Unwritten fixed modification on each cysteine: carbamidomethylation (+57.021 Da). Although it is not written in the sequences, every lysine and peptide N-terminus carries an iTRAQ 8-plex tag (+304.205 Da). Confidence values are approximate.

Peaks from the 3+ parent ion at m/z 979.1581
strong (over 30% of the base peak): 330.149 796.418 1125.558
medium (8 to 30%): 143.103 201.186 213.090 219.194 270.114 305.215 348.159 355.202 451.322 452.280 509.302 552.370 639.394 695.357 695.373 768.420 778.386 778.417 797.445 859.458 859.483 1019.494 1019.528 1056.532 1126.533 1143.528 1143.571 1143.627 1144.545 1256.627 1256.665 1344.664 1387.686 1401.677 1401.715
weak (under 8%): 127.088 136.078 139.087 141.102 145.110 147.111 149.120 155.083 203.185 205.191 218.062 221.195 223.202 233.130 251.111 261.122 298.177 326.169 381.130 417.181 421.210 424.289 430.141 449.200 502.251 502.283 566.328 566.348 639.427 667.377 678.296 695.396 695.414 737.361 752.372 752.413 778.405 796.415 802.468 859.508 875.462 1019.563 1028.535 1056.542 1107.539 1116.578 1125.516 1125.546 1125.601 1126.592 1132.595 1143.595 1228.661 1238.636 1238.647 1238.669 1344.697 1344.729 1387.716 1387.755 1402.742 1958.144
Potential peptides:
1. FGGETPYSIMFGPDICGYSTK (99%)
Mods: only the fixed ones | Elemental formula: C119[13C]14H199N29[15N]2O39S2 | Mass error: +4.5 ppm | Cleavages seen: 18 of 20 | Order taken from the database: P6-Y7, P13-D14
Annotated peaks: int PYS-H2O 330.15; b1 452.28; y1 451.32; b4 695.37; y3 639.39; y6 1019.53; b8 1143.57; y5 859.48; y2 552.37; b7 1056.53; b9 1256.67; tag ion 305.22; b2 509.30; a5 768.42; y9 1344.66; b10 1387.69; y10 1401.72; int PYS 348.16; immonium Y 136.08; y4 802.47; b8-H2O 1125.55; b9-H2O 1238.64; b3 566.33; b5-H2O 778.41; a1 424.29; a4 667.38; b5 796.42; b6-H2O 875.46; int FGPD 417.18; a7 1028.54; y7 1132.60; a9 1228.66

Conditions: Sample source (organism): Arachis hypogaea. For digestion, trypsin was used. The peptides were measured on TripleTOF 5600.